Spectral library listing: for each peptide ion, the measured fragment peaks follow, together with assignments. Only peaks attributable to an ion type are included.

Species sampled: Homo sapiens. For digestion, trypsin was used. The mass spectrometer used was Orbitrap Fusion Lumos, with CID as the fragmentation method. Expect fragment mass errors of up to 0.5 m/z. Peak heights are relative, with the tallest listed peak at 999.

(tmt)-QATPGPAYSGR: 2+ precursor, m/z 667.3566
<pre>
330.2 (rel. int. 103) <a1>
358.2 (rel. int. 304) <b1>
429.2 (rel. int. 387) <b2>
502.2 (rel. int. 99) <a3>
530.3 (rel. int. 660) <b3>
650.4 (rel. int. 239) <y6>
658.6 (rel. int. 999) <precursor-H2O^2+>
684.3 (rel. int. 84) <b5>
787.3 (rel. int. 140) <y8-NH3>
804.4 (rel. int. 803) <y8>
805.4 (rel. int. 122) <y8 isotope>
852.5 (rel. int. 142) <b7>
905.5 (rel. int. 264) <y9>
976.6 (rel. int. 489) <y10>
1015.5 (rel. int. 105) <b8>
</pre>
Match confidence: 99%

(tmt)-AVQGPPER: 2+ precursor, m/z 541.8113
<pre>
175.1 (rel. int. 283) <y1>
273.2 (rel. int. 151) <a1>
301.2 (rel. int. 392) <b1>
372.2 (rel. int. 112) <a2>
384.2 (rel. int. 159) <y3-NH3>
400.3 (rel. int. 440) <b2>
481.2 (rel. int. 182) <y4-NH3>
498.4 (rel. int. 277) <y4>
500.3 (rel. int. 69) <a3>
528.3 (rel. int. 626) <b3>
533.1 (rel. int. 628) <precursor-H2O^2+>
555.4 (rel. int. 353) <y5>
568.4 (rel. int. 134) <b4-NH3>
585.4 (rel. int. 999) <b4>
586.3 (rel. int. 84) <b4 isotope>
666.4 (rel. int. 86) <y6-NH3>
682.3 (rel. int. 177) <b5>
683.3 (rel. int. 407) <y6>
782.5 (rel. int. 511) <y7>
908.6 (rel. int. 876) <b7>
</pre>
Match confidence: 99%

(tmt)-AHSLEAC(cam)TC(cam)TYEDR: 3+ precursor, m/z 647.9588
<pre>
290.2 (rel. int. 83) <y2>
319.9 (rel. int. 111) <b4^2+>
384.5 (rel. int. 532) <b5^2+>
419.8 (rel. int. 999) <b6^2+>
438.2 (rel. int. 103) <b2>
500.0 (rel. int. 354) <b7^2+>
525.3 (rel. int. 115) <b3>
553.0 (rel. int. 179) <y8^2+>
582.2 (rel. int. 179) <y4>
630.4 (rel. int. 110) <b9^2+>
638.3 (rel. int. 109) <b4>
683.3 (rel. int. 221) <y5>
684.3 (rel. int. 108) <y5 isotope>
767.4 (rel. int. 139) <b5>
827.3 (rel. int. 220) <b12^2+>
838.5 (rel. int. 160) <b6>
839.5 (rel. int. 91) <b6 isotope>
843.3 (rel. int. 259) <y6>
844.4 (rel. int. 178) <y6 isotope>
944.4 (rel. int. 295) <y7>
945.4 (rel. int. 192) <y7 isotope>
1104.4 (rel. int. 115) <y8>
</pre>
Match confidence: 99%